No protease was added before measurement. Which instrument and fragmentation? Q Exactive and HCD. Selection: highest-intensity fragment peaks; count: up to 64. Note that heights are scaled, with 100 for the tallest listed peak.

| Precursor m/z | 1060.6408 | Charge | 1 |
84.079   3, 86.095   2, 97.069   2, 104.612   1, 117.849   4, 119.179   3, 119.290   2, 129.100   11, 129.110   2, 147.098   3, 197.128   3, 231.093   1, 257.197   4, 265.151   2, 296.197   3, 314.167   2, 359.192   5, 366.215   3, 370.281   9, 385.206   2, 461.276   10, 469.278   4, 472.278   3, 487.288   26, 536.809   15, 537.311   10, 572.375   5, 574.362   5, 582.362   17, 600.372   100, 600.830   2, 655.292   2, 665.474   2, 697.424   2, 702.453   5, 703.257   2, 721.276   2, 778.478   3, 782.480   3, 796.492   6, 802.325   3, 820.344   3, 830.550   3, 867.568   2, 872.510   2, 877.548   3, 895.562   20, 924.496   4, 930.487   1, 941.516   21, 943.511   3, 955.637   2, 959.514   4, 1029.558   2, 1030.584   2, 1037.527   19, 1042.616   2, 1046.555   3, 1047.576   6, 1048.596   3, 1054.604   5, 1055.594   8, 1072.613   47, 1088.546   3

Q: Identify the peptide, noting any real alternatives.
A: TEKKIPVVF - confident

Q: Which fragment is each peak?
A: 84.079 imm. K-NH3, 86.095 imm. L/I, 197.128 int. PV, 257.197 int. KK, 296.197 int. PVV, 359.192 b3, 370.281 int. KKI, 461.276 y4, 469.278 b4-H2O, 487.288 b4, 572.375 a5, 574.362 y5, 582.362 b5-H2O, 600.372 b5, 697.424 b6, 702.453 y6, 778.478 b7-H2O, 796.492 b7, 830.550 y7, 867.568 a8, 877.548 b8-H2O, 895.562 b8

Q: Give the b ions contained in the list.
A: b3, b4, b5, b6, b7 and b8.

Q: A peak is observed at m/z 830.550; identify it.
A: mz=830.550; ion=y7; description=the last 7 residues (KKIPVVF), charge 1+

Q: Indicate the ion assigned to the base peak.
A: The peak at m/z 600.372 is assigned to b5, which represents the first 5 residues (TEKKI), charge 1+.